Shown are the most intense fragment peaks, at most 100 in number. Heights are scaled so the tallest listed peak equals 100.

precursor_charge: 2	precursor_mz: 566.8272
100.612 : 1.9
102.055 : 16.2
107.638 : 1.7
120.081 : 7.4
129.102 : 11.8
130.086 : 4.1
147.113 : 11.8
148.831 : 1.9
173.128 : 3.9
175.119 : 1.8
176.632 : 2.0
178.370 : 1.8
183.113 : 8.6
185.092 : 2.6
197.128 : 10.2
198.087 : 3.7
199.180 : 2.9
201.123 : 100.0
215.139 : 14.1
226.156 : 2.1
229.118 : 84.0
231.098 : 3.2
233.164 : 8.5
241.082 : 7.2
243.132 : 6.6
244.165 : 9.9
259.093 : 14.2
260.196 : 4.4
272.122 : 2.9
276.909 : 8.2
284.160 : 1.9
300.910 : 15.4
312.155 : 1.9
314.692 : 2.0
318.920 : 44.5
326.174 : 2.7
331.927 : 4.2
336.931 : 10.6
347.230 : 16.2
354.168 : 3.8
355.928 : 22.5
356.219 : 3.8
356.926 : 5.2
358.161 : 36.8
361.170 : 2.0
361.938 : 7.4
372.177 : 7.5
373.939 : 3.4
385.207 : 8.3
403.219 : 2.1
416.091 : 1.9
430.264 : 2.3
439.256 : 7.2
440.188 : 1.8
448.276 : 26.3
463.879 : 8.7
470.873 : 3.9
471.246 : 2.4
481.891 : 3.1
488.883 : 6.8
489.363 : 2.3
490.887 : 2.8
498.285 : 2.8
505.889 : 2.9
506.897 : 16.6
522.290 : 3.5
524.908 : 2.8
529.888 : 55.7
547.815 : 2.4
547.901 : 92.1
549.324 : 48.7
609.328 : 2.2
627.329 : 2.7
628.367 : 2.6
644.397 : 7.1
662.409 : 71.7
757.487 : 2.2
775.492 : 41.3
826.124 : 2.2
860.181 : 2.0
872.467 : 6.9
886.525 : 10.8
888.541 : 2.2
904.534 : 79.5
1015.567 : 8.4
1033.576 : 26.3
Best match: VEEILTTSLK (99%)
Bonds covered: 9 of 9 | Protein: Membrane protein (CD630_14710, Q18BZ0) | Residues: 456-465 | Species: Clostridioides difficile | Observed mass: 1131.640 Da
Peak assignments:
a2 201.123
b2 229.118
y8 904.534
y6 662.409
y5 549.324
y7 775.492
b3 358.161
y4 448.276
y9 1033.576
y3 347.230
E immonium 102.055
EE internal 259.093
LT internal 215.139
y1-H2O 129.102
y1 147.113
y8-H2O 886.525
LT-H2O internal 197.128
y9-H2O 1015.567
EEI internal 372.177
EE-H2O internal 241.082
y6-H2O 644.397
EI internal 243.132
y2 260.196
y1-NH3 130.086
EIL internal 356.219
EEI-H2O internal 354.168
EE-CO internal 231.098
b4 471.246
y4-H2O 430.264
y7-H2O 757.487
LTTS internal 403.219

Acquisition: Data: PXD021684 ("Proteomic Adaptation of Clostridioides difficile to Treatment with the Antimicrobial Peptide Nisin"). Sample origin: Clostridioides difficile 630. The study follows the proteome of Clostridioides difficile 630Δerm adapting to a sublethal dose of the antimicrobial peptide nisin. Cultures in three biological replicates were sampled before treatment and 90 and 180 min after nisin addition. Cytosolic and membrane-enriched fractions were analysed separately by gel-based LC-MS/MS. The sample: strain: 630Δerm; genotype: wild type; material: cells; medium: brain heart infusion; treatment: none (control, before nisin); time: 0 min; extract: membrane fraction; method: Q Exactive, top10 DDA. Digestion enzyme: trypsin. Which fragmentation method? HCD.